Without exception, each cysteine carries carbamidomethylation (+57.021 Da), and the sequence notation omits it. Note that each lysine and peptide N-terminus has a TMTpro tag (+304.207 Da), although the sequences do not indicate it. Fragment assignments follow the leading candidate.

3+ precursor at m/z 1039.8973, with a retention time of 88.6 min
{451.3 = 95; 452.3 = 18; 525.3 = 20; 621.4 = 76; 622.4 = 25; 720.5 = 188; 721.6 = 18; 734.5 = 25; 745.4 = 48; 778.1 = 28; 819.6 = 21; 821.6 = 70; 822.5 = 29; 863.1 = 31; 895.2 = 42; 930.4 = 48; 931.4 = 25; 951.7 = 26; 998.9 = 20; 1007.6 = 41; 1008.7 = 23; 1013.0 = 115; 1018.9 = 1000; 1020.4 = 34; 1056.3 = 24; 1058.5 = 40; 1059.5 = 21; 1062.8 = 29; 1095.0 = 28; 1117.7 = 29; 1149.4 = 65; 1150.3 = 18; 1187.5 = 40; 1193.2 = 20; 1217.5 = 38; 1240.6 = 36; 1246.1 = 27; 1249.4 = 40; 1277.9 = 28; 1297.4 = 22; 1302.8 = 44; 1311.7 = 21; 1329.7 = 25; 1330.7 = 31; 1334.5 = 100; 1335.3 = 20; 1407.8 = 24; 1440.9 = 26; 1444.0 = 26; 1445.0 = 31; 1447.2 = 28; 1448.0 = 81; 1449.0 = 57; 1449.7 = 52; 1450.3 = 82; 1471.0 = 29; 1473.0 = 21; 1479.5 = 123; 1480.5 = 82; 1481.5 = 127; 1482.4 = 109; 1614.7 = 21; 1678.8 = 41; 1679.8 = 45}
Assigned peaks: {"451.3": "y(1)", "452.3": "y(1)+i", "525.3": "b(2)", "621.4": "y(3)", "622.4": "y(3)+i", "720.5": "y(8)^2", "734.5": "y(4)", "745.4": "b(4)", "778.1": "y(9)^2", "821.6": "y(5)", "822.5": "y(5)+i", "895.2": "y(11)^2", "930.4": "b(6)", "931.4": "b(6)+i", "951.7": "y(12)^2", "1007.6": "y(7)", "1008.7": "y(7)+i", "1058.5": "b(8)", "1059.5": "b(8)+i", "1277.9": "b(20)^2", "1297.4": "y(20)^2", "1311.7": "b(11)-H2O", "1329.7": "b(11)", "1334.5": "b(21)^2", "1678.8": "b(14)", "1679.8": "b(14)+i"}
Match: GYGYGQGAGTLSM(ox)DKGESLGIK
How sure: 99%
Modifications: oxidation on M13; Formula: C118[13C]21H224N28[15N]6O43S; From protein: Cysteine and glycine-rich protein 1 (Csrp1, P47875); Position in protein: 70-91; Protein's organism: Rattus norvegicus

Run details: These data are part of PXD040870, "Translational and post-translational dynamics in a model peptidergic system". Sampled organism(s): Rattus norvegicus. Peptides were generated by digestion with trypsin. Precursors were fragmented using CID; instrument: Orbitrap Fusion Lumos. Fragment masses are of low resolution, good to about 0.5 m/z.